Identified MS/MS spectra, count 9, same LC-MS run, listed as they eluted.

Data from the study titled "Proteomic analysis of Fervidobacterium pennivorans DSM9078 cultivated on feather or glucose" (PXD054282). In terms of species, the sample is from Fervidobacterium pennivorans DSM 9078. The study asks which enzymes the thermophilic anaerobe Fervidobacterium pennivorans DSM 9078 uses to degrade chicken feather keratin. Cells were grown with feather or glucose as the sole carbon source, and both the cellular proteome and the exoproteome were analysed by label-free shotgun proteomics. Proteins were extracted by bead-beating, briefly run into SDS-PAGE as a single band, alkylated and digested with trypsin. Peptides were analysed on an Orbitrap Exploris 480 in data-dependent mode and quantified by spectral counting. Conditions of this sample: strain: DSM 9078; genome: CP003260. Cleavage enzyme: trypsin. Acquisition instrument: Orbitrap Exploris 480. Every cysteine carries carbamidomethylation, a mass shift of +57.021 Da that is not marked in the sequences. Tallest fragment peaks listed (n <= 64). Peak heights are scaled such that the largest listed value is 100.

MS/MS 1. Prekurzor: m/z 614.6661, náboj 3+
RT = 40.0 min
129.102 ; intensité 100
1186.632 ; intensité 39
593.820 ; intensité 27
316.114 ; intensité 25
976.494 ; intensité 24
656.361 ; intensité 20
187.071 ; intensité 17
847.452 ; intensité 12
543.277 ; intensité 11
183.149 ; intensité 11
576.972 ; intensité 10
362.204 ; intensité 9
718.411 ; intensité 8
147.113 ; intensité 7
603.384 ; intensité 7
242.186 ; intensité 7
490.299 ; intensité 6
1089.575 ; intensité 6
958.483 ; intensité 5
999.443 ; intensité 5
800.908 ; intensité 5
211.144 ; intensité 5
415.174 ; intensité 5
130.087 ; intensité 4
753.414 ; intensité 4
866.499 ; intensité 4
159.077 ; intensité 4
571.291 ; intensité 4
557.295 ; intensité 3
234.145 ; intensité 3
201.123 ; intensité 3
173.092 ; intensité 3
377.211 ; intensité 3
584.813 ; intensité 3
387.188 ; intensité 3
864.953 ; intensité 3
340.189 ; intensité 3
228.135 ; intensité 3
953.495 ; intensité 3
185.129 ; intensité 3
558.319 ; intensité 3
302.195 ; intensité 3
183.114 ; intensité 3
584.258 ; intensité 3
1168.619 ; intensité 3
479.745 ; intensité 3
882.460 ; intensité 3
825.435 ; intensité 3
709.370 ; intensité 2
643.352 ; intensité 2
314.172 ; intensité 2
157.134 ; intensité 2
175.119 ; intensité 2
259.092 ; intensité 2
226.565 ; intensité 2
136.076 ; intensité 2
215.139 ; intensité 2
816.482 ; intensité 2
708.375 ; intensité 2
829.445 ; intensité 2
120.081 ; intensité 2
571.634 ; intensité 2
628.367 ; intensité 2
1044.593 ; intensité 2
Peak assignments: 147.113 -> y1 +K; 234.145 -> y2 +S; 362.204 -> y4 +GA; 490.299 -> y5 +K; 603.384 -> y6 +L; 302.195 -> y6(2+); 718.411 -> y7 +D; 847.452 -> y8 +E; 976.494 -> y9 +E; 1089.575 -> y10 +I; 1186.632 -> y11 +P; 593.820 -> y11(2+); 643.352 -> y12(2+) +V; 800.908 -> y15(2+) +GEE; 864.953 -> y16(2+) +K; 576.972 -> y16(3+); 242.186 -> b2 +IK; 557.295 -> b5 +GEE; 656.361 -> b6 +V; 753.414 -> b7 +P; 377.211 -> b7(2+); 866.499 -> b8 +I; 129.102 -> y1-H2O; 130.087 -> y1-NH3; 173.092 -> y4-NH3(2+); 829.445 -> y8-H2O; 958.483 -> y9-H2O; 479.745 -> y9-H2O(2+); 1168.619 -> y11-H2O; 584.813 -> y11-H2O(2+); 628.367 -> a6; 159.077 -> int. AS; 183.149 -> int. PI-CO; 187.071 -> int. GE; 211.144 -> int. PI; 259.092 -> int. EE; 316.114 -> int. GEE; 340.189 -> int. PIE; 584.258 -> int. PIEED
Suggested sequence: IKGEEVPIEEDLKGASK (firm)
Elemental formula: C80H136N20O29
Monoisotopic mass: 1840.9782 Da
Mass error: -0.9 ppm
Share of listed intensity explained: 84%
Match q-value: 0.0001
Species: Fervidobacterium pennivorans

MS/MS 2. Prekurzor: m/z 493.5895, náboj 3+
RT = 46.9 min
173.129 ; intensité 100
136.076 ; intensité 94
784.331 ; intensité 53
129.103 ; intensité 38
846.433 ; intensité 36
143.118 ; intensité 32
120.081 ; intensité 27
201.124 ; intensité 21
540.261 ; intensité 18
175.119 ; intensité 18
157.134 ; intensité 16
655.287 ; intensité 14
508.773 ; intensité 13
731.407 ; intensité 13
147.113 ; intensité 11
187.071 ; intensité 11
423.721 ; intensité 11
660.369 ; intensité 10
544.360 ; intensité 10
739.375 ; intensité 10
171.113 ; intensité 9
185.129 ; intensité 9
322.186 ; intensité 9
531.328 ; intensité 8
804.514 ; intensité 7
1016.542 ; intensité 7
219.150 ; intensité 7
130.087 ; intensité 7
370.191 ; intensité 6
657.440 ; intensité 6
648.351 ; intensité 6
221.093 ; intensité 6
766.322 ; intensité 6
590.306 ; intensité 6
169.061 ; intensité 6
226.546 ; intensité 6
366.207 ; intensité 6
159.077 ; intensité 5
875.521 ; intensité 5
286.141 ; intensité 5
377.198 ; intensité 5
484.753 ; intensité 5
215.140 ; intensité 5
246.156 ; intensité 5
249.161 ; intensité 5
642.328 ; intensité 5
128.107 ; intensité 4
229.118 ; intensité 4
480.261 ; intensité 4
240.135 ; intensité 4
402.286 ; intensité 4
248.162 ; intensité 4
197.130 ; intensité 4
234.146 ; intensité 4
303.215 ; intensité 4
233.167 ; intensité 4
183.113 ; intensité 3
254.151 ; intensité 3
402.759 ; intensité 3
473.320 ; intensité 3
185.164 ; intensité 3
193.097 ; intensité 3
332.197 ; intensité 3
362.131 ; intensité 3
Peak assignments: 175.119 -> y1 +R; 303.215 -> y2 +K; 402.286 -> y3 +V; 531.328 -> y4 +E; 660.369 -> y5 +E; 731.407 -> y6 +A; 366.207 -> y6(2+); 846.433 -> y7 +D; 423.721 -> y7(2+); 480.261 -> y8(2+) +I; 1016.542 -> y9 +G; 508.773 -> y9(2+); 590.306 -> y10(2+) +Y; 187.071 -> b2 +EG; 169.061 -> b2-H2O; 159.077 -> a2; 286.141 -> int. GID; 136.076 -> immonium Y
Suggested sequence: EGLYGIDAEEVKR (firm)
Elemental formula: C64H103N17O23
Monoisotopic mass: 1477.7413 Da
Mass error: +3.6 ppm
Share of listed intensity explained: 33%
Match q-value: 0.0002
Species: Fervidobacterium pennivorans

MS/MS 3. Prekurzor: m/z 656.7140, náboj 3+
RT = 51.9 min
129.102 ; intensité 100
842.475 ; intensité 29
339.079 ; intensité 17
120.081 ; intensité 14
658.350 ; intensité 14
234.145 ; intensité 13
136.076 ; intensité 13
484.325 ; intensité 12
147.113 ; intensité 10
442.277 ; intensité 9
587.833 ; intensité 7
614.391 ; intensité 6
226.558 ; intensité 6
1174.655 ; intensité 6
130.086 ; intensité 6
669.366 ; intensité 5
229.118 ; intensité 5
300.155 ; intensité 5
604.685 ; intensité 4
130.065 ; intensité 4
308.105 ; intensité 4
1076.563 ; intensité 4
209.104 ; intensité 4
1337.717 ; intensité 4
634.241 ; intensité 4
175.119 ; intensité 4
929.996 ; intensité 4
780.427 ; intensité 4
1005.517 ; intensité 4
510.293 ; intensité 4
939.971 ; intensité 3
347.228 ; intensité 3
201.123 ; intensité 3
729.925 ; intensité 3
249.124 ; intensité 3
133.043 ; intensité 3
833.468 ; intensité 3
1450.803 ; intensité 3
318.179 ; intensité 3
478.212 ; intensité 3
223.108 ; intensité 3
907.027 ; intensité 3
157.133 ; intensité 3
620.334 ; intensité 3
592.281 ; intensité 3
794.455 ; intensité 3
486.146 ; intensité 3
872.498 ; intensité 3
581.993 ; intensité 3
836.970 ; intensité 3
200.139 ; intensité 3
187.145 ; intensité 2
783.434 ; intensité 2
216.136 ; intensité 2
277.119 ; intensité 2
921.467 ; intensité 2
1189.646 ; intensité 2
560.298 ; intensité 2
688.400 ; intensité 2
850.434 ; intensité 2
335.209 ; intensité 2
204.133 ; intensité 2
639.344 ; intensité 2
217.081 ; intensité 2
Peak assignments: 147.113 -> y1 +K; 234.145 -> y2 +S; 347.228 -> y3 +L; 510.293 -> y4 +Y; 842.475 -> y14(2+); 604.685 -> y15(3+) +K; 729.925 -> b13(2+); 130.086 -> y1-NH3; 216.136 -> y2-H2O; 833.468 -> y14-H2O(2+); 129.102 -> a2; 201.123 -> int. TV; 229.118 -> int. VE; 136.076 -> immonium Y
Suggested sequence: GVKPTVHRVEILEYLSK (good)
Elemental formula: C90H150N24O25
Monoisotopic mass: 1967.1204 Da
Mass error: -0.1 ppm
Share of listed intensity explained: 48%
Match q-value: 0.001
Species: Fervidobacterium pennivorans

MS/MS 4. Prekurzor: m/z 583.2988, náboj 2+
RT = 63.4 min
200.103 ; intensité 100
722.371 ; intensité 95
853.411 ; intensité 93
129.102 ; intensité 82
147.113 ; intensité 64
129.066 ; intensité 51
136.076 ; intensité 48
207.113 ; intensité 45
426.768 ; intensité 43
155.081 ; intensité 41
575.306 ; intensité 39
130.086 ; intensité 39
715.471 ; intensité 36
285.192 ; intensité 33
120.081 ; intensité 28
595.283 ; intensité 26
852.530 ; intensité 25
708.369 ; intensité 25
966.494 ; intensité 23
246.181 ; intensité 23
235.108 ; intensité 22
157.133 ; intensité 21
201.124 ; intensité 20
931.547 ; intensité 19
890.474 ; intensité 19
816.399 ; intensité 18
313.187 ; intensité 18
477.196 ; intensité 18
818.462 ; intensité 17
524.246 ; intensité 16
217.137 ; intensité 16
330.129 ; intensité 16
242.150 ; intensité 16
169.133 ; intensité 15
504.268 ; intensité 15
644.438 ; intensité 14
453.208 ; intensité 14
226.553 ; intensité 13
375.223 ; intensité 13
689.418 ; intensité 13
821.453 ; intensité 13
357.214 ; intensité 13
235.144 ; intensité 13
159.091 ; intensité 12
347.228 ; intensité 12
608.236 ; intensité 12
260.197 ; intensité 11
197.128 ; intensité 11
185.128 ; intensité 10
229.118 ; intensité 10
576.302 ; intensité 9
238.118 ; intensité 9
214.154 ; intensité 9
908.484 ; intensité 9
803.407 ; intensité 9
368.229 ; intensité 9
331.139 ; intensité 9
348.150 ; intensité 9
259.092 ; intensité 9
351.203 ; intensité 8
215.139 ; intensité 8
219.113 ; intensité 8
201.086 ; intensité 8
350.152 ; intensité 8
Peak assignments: 147.113 -> y1 +K; 246.181 -> y2 +V; 375.223 -> y3 +E; 504.268 -> y4 +E; 575.306 -> y5 +A; 722.371 -> y6 +F; 853.411 -> y7 +M; 966.494 -> y8 +L; 129.066 -> b2 +AG; 200.103 -> b3 +A; 313.187 -> b4 +L; 129.102 -> y1-H2O; 130.086 -> y1-NH3; 357.214 -> y3-H2O; 285.192 -> a4; 157.133 -> int. AL-CO; 185.128 -> int. AL; 201.086 -> int. AE; 201.124 -> int. EV-CO; 219.113 -> int. FA; 229.118 -> int. EV; 242.150 -> int. GAL; 259.092 -> int. EE; 330.129 -> int. AEE; 350.152 -> int. MFA; 477.196 -> int. FAEE; 120.081 -> immonium F
Suggested sequence: AGALMFAEEVK (firm)
Elemental formula: C52H84N12O16S
Monoisotopic mass: 1164.5849 Da
Mass error: -1.6 ppm
Share of listed intensity explained: 57%
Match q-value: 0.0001
Species: Fervidobacterium pennivorans

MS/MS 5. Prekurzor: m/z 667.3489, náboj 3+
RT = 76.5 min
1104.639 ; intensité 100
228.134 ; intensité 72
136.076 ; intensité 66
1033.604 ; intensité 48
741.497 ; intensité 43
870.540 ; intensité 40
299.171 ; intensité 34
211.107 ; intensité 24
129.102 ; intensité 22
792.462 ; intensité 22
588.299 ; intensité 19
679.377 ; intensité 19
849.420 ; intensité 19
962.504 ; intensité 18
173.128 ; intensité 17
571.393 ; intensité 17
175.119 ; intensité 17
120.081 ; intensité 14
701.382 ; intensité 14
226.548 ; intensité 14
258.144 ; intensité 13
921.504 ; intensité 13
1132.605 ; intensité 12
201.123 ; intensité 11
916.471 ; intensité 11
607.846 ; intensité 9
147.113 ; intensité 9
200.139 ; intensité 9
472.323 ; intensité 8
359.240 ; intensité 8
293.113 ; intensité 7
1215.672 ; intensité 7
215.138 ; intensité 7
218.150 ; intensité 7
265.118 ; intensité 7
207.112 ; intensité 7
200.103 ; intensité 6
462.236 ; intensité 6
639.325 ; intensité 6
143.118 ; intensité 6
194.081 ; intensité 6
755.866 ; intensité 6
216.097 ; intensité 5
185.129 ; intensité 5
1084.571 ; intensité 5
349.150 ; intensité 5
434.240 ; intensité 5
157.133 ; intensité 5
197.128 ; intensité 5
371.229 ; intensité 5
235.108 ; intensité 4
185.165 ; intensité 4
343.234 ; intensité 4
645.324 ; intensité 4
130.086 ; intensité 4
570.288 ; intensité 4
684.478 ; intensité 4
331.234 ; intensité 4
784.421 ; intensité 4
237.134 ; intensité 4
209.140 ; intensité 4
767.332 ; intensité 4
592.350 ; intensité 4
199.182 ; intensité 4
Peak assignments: 147.113 -> y1 +K; 218.150 -> y2 +A; 331.234 -> y3 +L; 592.350 -> y5 +NF; 679.377 -> y6 +S; 792.462 -> y7 +L; 921.504 -> y8 +E; 1084.571 -> y9 +Y; 588.299 -> b6; 701.382 -> b7 +I; 916.471 -> b9 +TN; 129.102 -> y1-H2O; 130.086 -> y1-NH3; 200.139 -> y2-H2O; 201.123 -> y2-NH3; 570.288 -> b6-H2O; 784.421 -> b8-H2O; 349.150 -> int. SNF; 120.081 -> immonium F; 136.076 -> immonium Y
Suggested sequence: KDGSTVITNYELSNFLAK (firm)
Elemental formula: C89H142N22O30
Monoisotopic mass: 1999.0262 Da
Mass error: -0.7 ppm
Share of listed intensity explained: 29%
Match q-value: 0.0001
Species: Fervidobacterium pennivorans
Further peaks fit a co-eluting peptide: VQAYEGIVIAIR, 2+, precursor 666.39. Ions: 175.119 -> y1; 228.134 -> b2; 299.171 -> b3; 359.240 -> y3; 462.236 -> b4; 472.323 -> y4; 571.393 -> y5; 684.478 -> y6; 741.497 -> y7; 870.540 -> y8; 1033.604 -> y9; 1104.639 -> y10

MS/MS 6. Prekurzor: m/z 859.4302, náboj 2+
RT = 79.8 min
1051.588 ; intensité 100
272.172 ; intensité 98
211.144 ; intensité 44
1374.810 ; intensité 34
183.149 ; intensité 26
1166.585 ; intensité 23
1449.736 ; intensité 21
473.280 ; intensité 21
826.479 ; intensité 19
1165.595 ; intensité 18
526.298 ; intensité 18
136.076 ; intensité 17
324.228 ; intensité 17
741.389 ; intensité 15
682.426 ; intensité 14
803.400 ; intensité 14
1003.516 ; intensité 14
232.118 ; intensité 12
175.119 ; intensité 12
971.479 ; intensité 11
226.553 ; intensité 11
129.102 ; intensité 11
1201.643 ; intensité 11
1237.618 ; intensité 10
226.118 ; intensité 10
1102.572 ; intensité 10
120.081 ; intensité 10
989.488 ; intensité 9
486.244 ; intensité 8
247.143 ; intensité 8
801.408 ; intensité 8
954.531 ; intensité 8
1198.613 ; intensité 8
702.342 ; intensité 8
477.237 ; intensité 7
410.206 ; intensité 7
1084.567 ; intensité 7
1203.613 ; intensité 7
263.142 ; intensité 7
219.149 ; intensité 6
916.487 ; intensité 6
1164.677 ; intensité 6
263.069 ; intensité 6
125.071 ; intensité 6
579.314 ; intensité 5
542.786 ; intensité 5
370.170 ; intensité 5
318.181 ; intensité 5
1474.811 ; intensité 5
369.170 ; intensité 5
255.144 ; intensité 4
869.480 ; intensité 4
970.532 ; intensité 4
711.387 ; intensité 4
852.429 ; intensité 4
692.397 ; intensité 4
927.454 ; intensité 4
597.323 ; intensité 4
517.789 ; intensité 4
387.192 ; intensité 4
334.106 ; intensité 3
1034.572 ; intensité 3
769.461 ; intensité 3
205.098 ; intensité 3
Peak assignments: 175.119 -> y1 +R; 803.400 -> y8; 916.487 -> y9 +I; 1003.516 -> y10 +S; 1166.585 -> y11 +Y; 1237.618 -> y12 +A; 205.098 -> b2 +FG; 318.181 -> b3 +L; 120.081 -> immonium F; 136.076 -> immonium Y
Suggested sequence: FGLYAYSIGGNELASR (good)
Elemental formula: C78H116N20O24
Monoisotopic mass: 1716.8471 Da
Mass error: -0.7 ppm
Share of listed intensity explained: 14%
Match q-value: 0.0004
Species: Fervidobacterium pennivorans
Further peaks fit a co-eluting peptide: STAKEGQVSTIVPLLPQGSPITVPR, 3+, precursor 859.15. Ions: 272.172 -> y2; 682.426 -> y6; 702.342 -> b7; 769.461 -> y7; 801.408 -> b8; 826.479 -> y8; 954.531 -> y9; 989.488 -> b10; 1051.588 -> y10; 1102.572 -> b11; 1164.677 -> y11; 1201.643 -> b12; 1374.810 -> y13

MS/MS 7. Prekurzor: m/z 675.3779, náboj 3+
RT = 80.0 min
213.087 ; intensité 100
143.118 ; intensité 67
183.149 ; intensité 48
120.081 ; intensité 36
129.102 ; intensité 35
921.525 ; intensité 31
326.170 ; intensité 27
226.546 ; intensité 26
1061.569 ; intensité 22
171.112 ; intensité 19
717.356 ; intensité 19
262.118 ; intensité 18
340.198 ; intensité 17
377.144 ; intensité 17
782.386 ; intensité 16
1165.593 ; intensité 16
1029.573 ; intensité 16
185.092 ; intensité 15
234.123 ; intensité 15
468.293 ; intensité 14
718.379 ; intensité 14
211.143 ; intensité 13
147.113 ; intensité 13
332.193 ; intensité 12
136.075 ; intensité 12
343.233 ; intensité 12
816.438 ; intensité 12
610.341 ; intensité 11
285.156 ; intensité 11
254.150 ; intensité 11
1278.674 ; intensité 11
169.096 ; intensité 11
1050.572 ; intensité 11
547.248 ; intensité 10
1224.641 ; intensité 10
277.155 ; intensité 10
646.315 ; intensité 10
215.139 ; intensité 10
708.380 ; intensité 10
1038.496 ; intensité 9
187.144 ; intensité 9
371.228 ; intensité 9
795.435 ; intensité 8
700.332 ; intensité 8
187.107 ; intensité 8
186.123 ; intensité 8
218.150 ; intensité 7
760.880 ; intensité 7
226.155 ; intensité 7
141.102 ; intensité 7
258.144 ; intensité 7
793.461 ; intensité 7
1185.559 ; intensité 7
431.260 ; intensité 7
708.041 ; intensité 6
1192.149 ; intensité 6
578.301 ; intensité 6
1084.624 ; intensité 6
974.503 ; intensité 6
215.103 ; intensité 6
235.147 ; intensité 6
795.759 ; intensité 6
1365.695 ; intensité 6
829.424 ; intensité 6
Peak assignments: 610.341 -> y5; 921.525 -> y8 +PTI; 1050.572 -> y9 +E; 1165.593 -> y10 +D; 1278.674 -> y11 +L; 215.139 -> b2 +LT; 371.228 -> b4 +GV; 254.150 -> b3-H2O; 187.144 -> a2; 343.233 -> a4; 136.075 -> immonium Y
Suggested sequence: LTGVIYVLDEPTIGLHQR (good)
Elemental formula: C92H150N24O27
Monoisotopic mass: 2023.1102 Da
Mass error: +0.8 ppm
Share of listed intensity explained: 15%
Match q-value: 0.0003
Species: Fervidobacterium pennivorans

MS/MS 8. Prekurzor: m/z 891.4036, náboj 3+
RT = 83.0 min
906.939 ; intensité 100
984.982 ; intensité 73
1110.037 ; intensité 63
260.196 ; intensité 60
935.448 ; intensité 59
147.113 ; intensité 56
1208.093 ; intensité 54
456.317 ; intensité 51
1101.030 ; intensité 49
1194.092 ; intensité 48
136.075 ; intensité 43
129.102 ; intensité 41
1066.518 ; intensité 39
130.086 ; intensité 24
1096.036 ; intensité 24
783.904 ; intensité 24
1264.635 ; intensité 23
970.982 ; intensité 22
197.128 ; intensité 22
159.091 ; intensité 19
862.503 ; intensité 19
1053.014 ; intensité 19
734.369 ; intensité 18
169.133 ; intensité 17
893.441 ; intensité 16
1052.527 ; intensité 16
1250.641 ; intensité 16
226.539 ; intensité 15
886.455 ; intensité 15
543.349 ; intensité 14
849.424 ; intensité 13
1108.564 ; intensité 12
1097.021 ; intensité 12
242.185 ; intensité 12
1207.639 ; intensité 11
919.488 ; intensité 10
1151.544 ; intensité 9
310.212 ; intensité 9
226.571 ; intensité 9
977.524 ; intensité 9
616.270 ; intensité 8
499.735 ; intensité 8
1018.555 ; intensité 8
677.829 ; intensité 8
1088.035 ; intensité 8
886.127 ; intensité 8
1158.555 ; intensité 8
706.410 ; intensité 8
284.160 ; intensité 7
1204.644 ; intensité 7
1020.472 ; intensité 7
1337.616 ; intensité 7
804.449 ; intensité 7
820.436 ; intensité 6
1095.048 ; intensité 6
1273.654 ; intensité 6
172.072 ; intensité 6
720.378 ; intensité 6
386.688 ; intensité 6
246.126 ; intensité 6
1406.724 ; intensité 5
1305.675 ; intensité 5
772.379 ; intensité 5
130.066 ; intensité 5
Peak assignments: 147.113 -> y1 +K; 804.449 -> y6; 919.488 -> y7 +D; 1018.555 -> y8 +V; 1204.644 -> y9 +W; 1305.675 -> y10 +T; 1406.724 -> y11 +T; 172.072 -> b2 +GN; 129.102 -> y1-H2O; 130.086 -> y1-NH3; 130.066 -> y2-NH3(2+); 136.075 -> immonium Y; 159.091 -> immonium W
Suggested sequence: GNNNAYCIDDETTWVDWTLKEK (good)
Elemental formula: C116H170N30O41S
Monoisotopic mass: 2671.1860 Da
Mass error: +1.1 ppm
Share of listed intensity explained: 18%
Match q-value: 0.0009
Species: Fervidobacterium pennivorans

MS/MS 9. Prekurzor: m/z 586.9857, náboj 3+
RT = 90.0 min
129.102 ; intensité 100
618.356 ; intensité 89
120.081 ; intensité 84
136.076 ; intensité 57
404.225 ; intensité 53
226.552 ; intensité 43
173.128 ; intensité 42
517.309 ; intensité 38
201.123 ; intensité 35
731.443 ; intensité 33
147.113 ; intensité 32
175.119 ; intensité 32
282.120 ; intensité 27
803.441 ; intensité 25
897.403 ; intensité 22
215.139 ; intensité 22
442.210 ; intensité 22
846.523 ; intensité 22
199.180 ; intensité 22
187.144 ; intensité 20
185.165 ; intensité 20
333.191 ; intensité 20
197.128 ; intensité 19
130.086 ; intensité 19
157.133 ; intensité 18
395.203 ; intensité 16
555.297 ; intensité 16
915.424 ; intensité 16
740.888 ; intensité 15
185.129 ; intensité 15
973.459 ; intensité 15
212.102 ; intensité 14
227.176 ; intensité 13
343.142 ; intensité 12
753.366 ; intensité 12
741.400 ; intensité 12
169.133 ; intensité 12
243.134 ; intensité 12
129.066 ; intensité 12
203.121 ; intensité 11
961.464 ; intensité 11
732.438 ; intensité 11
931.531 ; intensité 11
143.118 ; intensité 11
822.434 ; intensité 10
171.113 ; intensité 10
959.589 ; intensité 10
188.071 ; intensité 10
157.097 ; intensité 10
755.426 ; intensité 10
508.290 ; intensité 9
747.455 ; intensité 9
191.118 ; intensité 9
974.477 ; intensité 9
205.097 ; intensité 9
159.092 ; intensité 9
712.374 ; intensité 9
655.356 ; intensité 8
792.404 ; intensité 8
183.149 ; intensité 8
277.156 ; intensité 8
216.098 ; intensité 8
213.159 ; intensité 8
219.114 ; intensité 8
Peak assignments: 175.119 -> y1 +R; 333.191 -> y3 +SA; 404.225 -> y4 +A; 517.309 -> y5 +L; 618.356 -> y6 +T; 731.443 -> y7 +L; 212.102 -> b2 +NP; 343.142 -> b3 +M; 442.210 -> b4 +V; 555.297 -> b5 +I; 915.424 -> b9; 753.366 -> b7-H2O; 897.403 -> b9-H2O
Suggested sequence: NPMVISEGSLLTLASAR (firm)
Elemental formula: C75H131N21O25S
Monoisotopic mass: 1757.9346 Da
Mass error: +0.4 ppm
Share of listed intensity explained: 28%
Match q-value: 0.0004
Species: Fervidobacterium pennivorans